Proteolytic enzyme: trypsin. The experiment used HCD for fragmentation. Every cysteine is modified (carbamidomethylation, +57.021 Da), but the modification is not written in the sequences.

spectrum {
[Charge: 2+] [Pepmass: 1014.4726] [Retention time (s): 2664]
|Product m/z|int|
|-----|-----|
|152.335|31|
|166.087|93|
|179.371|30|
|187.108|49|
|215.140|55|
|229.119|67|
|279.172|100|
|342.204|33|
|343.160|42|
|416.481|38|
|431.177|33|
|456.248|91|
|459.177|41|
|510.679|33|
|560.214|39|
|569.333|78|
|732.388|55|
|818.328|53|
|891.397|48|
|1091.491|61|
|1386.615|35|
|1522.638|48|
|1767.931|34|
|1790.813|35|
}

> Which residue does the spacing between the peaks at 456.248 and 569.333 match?
Here the gap is 113.085, a match for leucine or isoleucine (L/I) with its residue mass of 113.084.

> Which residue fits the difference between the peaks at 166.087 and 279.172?
Subtraction gives 113.085, which matches the residue mass of leucine or isoleucine (L/I) (113.084).

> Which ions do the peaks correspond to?
166.087 y1; 229.119 b2; 279.172 y2; 342.204 b3; 343.160 internal-DLN; 431.177 internal-DVES; 456.248 b4; 459.177 internal-DEDV; 569.333 b5; 732.388 b6; 1091.491 b9

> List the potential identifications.
#1 IDLNLYDEDVESDVELF (99%)

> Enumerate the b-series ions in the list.
b2, b3, b4, b5, b6 and b9.

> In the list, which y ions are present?
y1 and y2.

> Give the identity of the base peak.
The annotation at m/z 279.172 is y2, which stands for the last 2 residues (LF), charge 1+.

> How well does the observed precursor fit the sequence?
The calculated value is m/z 1014.4702, and the resulting error is +2.3 ppm.